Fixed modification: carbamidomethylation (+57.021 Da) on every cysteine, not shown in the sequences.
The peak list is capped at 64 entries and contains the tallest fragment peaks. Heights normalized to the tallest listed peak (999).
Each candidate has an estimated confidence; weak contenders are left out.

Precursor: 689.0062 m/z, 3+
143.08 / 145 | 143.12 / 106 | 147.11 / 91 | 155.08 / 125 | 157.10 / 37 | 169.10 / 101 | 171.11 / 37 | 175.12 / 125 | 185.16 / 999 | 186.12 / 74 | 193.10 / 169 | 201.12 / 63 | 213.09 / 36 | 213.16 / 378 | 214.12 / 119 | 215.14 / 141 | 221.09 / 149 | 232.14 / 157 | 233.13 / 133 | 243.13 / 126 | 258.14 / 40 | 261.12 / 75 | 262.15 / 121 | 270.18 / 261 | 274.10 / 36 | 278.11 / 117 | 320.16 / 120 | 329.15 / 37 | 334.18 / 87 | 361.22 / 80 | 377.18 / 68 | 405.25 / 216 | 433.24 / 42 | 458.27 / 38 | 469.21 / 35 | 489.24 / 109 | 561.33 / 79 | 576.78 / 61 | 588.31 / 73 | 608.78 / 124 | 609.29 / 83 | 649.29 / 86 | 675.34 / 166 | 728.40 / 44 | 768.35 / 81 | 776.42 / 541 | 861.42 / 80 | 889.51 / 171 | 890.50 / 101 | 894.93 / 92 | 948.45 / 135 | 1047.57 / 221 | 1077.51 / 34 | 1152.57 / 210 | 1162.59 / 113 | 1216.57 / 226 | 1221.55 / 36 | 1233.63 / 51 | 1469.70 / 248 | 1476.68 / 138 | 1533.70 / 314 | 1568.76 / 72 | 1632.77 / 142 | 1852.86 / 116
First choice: VIGYVGPYPADRQPEM[+15.9949]EK
Confidence: 90%
Mods: oxidation on M16 | Elemental formula: C92H141N23O29S | Theoretical neutral mass: 2063.9986 Da | Explained intensity: 47% | Cleavages seen: 8 of 17 | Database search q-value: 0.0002 | Precursor neutral mass: 2063.997 Da | Stretches of unproven order: V1-I2, P7-Y8, P9-Q13, P14-E17
Matched peaks: {"y1": 147.11, "a2": 185.16, "b2": 213.16, "y2-H2O": 258.14, "b3": 270.18, "internal GYV": 320.16, "internal IGY": 334.18, "internal GYVG": 377.18, "a4": 405.25, "b4": 433.24, "y10-CH4SO++": 576.78, "y10++": 608.78, "y5": 649.29, "y10-CH4SO": 1152.57, "y10": 1216.57, "y13-CH4SO": 1469.70, "y12": 1476.68, "y13": 1533.70, "y14-CH4SO": 1568.76, "y14": 1632.77, "y16": 1852.86}

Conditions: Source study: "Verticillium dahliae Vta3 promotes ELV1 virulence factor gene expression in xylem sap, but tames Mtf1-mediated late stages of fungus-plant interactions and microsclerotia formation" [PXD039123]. Sample organism: Verticillium dahliae JR2. Recorded for this sample: strain: JR2; material: mycelium; medium: potato dextrose medium; time: 5 days growth; extract: GFP-Trap pull-down eluate. The digestion used trypsin. These spectra were measured on Q Exactive HF. Processing: isotope clusters collapsed and converted to charge 1; other peaks left as measured.